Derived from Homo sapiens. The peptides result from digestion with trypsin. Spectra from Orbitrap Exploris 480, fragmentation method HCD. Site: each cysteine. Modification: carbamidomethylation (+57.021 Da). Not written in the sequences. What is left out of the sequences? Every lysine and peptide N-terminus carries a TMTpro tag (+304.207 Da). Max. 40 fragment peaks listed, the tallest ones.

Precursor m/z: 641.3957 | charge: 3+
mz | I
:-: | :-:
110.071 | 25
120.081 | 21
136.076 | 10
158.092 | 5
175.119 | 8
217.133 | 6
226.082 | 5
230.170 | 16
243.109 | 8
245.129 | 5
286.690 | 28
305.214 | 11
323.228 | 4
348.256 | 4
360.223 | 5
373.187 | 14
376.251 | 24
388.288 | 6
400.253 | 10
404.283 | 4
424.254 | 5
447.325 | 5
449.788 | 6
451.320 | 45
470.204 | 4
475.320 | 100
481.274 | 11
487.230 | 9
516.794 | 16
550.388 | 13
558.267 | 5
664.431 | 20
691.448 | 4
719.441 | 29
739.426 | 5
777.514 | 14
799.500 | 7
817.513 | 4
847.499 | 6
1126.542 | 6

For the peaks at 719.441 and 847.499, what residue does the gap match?
gap=128.058; residue=glutamine (Q); residue mass=128.059

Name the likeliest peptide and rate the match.
  AVPFQNAILNVK [near certain]

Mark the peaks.
120.081 = immonium F, 217.133 = int(PF-CO), 243.109 = int(QN), 245.129 = int(PF), 305.214 = tag ion, 348.256 = a1, 373.187 = int(PFQ), 376.251 = b1, 447.325 = a2, 451.320 = y1, 475.320 = b2, 487.230 = int(PFQN), 550.388 = y2, 558.267 = int(PFQNA), 664.431 = y3, 691.448 = a4, 719.441 = b4, 777.514 = y4, 847.499 = b5

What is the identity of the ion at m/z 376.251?
The ion b1 gives the peak at m/z 376.251; it corresponds to the first residue (A), charge 1+.

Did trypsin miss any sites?
Count: 0.

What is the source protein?
ADP-ribosylation factor-like protein 15 (ARL15, Q9NXU5), residues 70 to 81.

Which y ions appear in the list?
y1, y2, y3 and y4.